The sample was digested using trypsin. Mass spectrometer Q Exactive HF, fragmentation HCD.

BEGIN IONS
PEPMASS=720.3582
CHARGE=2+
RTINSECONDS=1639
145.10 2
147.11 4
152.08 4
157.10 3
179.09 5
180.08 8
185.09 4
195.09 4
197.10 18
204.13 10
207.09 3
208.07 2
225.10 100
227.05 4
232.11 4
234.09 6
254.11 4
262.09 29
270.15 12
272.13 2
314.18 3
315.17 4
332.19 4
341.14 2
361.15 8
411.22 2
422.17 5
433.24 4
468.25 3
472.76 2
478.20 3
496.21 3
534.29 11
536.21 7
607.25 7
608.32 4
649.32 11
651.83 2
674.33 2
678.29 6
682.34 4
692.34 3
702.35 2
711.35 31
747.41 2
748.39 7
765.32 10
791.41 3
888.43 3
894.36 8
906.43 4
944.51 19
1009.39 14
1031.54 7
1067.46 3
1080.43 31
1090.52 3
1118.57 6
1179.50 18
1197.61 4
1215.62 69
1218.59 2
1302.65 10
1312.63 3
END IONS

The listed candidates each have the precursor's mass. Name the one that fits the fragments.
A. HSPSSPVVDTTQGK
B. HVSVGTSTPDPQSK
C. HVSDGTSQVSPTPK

A, namely HSPSSPVVDTTQGK.

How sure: 99%
Peak annotations:
| m/z | ion |
|---|---|
| 147.11 | y1 |
| 157.10 | int SP-CO |
| 185.09 | int SP |
| 197.10 | a2 |
| 204.13 | y2 |
| 207.09 | b2-H2O |
| 225.10 | b2 |
| 254.11 | int SPS-H2O |
| 272.13 | int SPS |
| 314.18 | y3-H2O |
| 315.17 | y3-NH3 |
| 332.19 | y3 |
| 411.22 | int PVVD |
| 433.24 | y4 |
| 468.25 | int PSSPV |
| 472.76 | y9++ |
| 478.20 | b5-H2O |
| 496.21 | b5 |
| 534.29 | y5 |
| 608.32 | y12++ |
| 649.32 | y6 |
| 651.83 | y13++ |
| 674.33 | b7-H2O |
| 692.34 | b7 |
| 711.35 | parent-H2O++ |
| 791.41 | b8 |
| 888.43 | b9-H2O |
| 906.43 | b9 |
| 944.51 | y9 |
| 1031.54 | y10 |
| 1090.52 | b11-H2O |
| 1118.57 | y11 |
| 1197.61 | y12-H2O |
| 1215.62 | y12 |
| 1218.59 | b12-H2O |
| 1302.65 | y13 |